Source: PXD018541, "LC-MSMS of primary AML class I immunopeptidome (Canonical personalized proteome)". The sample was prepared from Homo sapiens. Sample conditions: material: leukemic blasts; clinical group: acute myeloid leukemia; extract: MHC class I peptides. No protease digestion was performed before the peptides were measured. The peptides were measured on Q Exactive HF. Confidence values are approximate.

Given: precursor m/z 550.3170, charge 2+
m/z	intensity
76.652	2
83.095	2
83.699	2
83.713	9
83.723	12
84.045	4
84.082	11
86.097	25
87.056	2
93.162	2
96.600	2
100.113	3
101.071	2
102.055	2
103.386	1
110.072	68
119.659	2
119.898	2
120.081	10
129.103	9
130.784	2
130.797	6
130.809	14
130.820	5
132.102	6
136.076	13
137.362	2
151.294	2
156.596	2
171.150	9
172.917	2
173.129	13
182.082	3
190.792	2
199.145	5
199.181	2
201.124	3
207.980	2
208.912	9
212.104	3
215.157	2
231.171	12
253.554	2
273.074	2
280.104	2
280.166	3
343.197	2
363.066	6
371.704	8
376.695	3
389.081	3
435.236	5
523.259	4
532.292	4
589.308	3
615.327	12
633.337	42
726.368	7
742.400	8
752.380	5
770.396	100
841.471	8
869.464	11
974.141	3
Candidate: FRDITHVVL
Confidence: 0.99
Calculated mass: 1098.6186 Da | Precursor mass error: +0.8 ppm | Intensity explained: 63% | Bonds covered: 5 of 8 | Source protein: Non-receptor tyrosine-protein kinase TYK2 (TYK2, P29597) | Residues: 380-388 | Protein's organism: Homo sapiens | Stretches of unproven order: F1-I4
Fragment ions: 132.102 y1, 231.171 y2, 532.292 b4, 633.337 b5, 770.396 b6, 869.464 b7, 435.236 b7^2, 615.327 b5-H2O, 752.380 b6-H2O, 376.695 b6-H2O^2, 742.400 a6, 841.471 a7, 171.150 internal-VV-CO, 199.145 internal-VV, 86.097 Imm-L/I, 110.072 Imm-H, 120.081 Imm-F